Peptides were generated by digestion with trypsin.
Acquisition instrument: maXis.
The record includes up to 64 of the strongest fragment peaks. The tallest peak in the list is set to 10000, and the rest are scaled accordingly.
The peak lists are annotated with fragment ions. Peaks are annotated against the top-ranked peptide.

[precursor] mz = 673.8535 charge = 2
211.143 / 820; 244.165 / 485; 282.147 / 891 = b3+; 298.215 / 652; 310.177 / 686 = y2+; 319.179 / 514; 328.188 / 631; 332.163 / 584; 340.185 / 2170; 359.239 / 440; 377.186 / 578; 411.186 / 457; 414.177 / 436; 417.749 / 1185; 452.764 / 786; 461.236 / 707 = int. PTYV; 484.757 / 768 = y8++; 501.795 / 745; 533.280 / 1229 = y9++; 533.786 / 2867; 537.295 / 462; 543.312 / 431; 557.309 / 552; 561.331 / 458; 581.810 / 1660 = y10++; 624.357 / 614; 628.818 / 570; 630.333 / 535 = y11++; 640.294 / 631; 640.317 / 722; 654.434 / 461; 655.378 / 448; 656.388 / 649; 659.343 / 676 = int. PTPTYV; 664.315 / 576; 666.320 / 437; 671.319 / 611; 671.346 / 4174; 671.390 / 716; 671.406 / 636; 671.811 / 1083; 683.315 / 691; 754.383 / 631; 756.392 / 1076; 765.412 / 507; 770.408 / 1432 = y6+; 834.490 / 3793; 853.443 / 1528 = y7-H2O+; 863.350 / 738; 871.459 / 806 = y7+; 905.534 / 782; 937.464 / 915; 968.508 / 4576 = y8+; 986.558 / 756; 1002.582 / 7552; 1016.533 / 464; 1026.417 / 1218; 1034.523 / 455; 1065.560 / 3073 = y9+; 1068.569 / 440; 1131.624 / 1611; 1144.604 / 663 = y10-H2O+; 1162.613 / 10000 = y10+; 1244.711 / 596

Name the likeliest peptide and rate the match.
{"SPPPPTPTYVYK": "firm, 99%"}

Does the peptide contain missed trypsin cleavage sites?
Zero missed sites.

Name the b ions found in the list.
b3.

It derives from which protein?
Proline-rich extensin-like family protein (AXX17_At2g40630, A0A178VNN8), residues 139 to 150.

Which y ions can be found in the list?
y2, y6, y7, y8, y9, y10 and y11.